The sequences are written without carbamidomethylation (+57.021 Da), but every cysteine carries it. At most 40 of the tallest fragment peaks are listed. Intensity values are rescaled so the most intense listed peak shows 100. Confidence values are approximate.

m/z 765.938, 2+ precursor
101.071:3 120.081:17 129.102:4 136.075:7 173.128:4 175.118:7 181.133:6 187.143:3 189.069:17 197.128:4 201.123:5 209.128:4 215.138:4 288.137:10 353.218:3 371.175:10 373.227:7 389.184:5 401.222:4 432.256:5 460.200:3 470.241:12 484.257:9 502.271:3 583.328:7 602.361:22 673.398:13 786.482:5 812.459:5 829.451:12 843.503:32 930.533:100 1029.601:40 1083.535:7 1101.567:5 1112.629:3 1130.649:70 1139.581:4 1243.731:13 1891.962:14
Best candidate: MGVITVSGLAGLVSAR (0.99)
Modifications: none; Backbone bonds with an ion: 11 of 15; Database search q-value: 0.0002; From protein: MICOS complex subunit MIC27 (APOOL, Q6UXV4); Residues: 115-130; Protein's organism: Homo sapiens; Observed mass: 1529.861 Da; Order not shown by the fragments: M1-G2, G11-L12, V13-A15
Marked peaks: 930.533 (y10+); 1130.649 (y12+); 1029.601 (y11+); 843.503 (y9+); 602.361 (y6+); 189.069 (b2+); 673.398 (y7+); 1243.731 (y13+); 288.137 (b3+); 484.257 (b5-H2O+); 373.227 (a4+); 175.118 (y1+); 583.328 (b6-H2O+); 201.123 (int(TV)); 432.256 (y4+); 786.482 (y8+); 215.138 (int(IT)); 197.128 (int(IT-H2O)); 173.128 (int(TV-CO)); 401.222 (b4+); 1112.629 (y12-H2O+); 187.143 (int(IT-CO)); 502.271 (b5+)

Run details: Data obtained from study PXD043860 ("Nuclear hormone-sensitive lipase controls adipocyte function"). Sample source (organism): Homo sapiens. Digestion was done with trypsin. Measurements were performed with Q Exactive as the instrument. The peak lists were processed by MaxQuant, which moves fragments of known charge to their 1+ m/z.